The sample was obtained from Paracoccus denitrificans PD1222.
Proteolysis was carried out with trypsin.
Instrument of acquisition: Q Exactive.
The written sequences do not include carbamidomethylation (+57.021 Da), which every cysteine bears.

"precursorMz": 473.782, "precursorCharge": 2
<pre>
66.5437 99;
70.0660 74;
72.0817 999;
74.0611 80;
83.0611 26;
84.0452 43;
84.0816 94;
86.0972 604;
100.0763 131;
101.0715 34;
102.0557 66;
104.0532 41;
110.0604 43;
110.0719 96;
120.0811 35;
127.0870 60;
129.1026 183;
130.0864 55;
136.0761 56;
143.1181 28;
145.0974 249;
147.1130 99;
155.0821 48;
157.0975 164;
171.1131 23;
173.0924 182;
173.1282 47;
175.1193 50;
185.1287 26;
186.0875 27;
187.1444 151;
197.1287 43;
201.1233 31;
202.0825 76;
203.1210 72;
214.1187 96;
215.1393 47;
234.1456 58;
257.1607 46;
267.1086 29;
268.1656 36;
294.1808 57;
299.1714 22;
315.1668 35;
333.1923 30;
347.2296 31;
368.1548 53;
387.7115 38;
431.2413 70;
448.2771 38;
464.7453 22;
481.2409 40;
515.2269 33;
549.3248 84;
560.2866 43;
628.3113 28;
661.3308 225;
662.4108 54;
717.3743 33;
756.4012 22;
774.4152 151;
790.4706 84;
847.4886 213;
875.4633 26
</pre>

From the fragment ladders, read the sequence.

The precursor, m/z 473.782 with charge state 2+, has neutral mass 945.549 Da.

Starting from water plus a proton (19.018), the y series reads from the C-terminus:
y1 147.1130: +128.0952 = K
y2 234.1456: +87.0326 = S
y3 347.2296: +113.0840 = L/I
y4 448.2771: +101.0475 = T
y5 549.3248: +101.0477 = T
y6 662.4108: +113.0860 = L/I
y ion 790.4706: +128.0598 = possibly Q, or A + G (order not shown)
y ion 847.4886: +57.0180 = G
From the end of the y ladder to the whole peptide (MH+): 99.07 = V

Series: b; read from: N-terminus; start: a proton (1.007):
b ion 157.0975: +156.0902 = possibly R, or G + V (order not shown)
b ion 214.1187: +57.0212 = G

b 214.1187 plus y 662.4108 differs from the neutral mass plus two protons by 71.03 = A

We match the spectrum to VGGALTTLSK, calculated mass 945.549 Da. These steps cannot tell L from I.

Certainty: near certain, 99%
Ion assignments: 147.1130 y1; 234.1456 y2; 347.2296 y3; 448.2771 y4; 549.3248 y5; 662.4108 y6; 790.4706 y8; 847.4886 y9; 157.0975 b2; 214.1187 b3; 130.0864 y1-NH3; 129.1026 a2; 173.1282 internal-LS-CO; 185.1287 internal-AL; 186.0875 internal-GGA; 187.1444 internal-LT-CO; 197.1287 internal-LT-H2O; 201.1233 internal-LS; 215.1393 internal-LT; 299.1714 internal-GGAL; 72.0817 immonium V; 74.0611 immonium T; 84.0816 immonium K-NH3; 86.0972 immonium L/I